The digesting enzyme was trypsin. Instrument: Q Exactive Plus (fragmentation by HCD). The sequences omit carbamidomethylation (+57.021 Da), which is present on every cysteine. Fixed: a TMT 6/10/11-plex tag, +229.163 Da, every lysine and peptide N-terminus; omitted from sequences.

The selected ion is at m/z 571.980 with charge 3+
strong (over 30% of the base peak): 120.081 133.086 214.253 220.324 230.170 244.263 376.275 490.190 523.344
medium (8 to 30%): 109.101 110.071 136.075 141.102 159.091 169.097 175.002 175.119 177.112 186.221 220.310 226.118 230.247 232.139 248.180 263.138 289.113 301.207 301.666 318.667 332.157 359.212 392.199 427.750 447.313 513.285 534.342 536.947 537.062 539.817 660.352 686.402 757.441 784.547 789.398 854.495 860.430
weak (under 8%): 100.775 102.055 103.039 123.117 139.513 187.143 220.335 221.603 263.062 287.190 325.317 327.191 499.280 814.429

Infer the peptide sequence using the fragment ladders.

The precursor at m/z 571.980, charge 3+, has a neutral mass of 1712.918 Da.

The y ions, taken from the C-terminus, build up from water plus a proton (19.018):
y1 376.275: +357.257 = K(+229.16)
y2 523.344: +147.069 = F
y3 686.402: +163.058 = Y
y4 757.441: +71.039 = A
y5 854.495: +97.054 = P
The last y ion falls 859.43 short of MH+, which corresponds to a gap of unknown composition

Take a proton (1.007) as the start and read the b series from the N-terminus:
b1 301.207: +300.200 = A with the terminal +229.16
b3 513.285: +212.078 = a gap that could be D + P
b4 660.352: +147.067 = F
b5 789.398: +129.046 = E
b6 860.430: +71.032 = A

From these steps alone: A[212.078]FEAPAYFK.

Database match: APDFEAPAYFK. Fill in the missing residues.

212.078: PD, 212.080 by calculation
The peptide's calculated mass is 1712.918 Da.

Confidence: confident
Annotation:
m/z 102.055: Imm-E
m/z 120.081: Imm-F
m/z 136.075: Imm-Y
m/z 230.170: tag ion
m/z 301.207: b1
m/z 332.157: int(PAY)
m/z 376.275: y1
m/z 427.750: y5 2+
m/z 513.285: b3
m/z 523.344: y2
m/z 660.352: b4
m/z 686.402: y3
m/z 757.441: y4
m/z 789.398: b5
m/z 854.495: y5
m/z 860.430: b6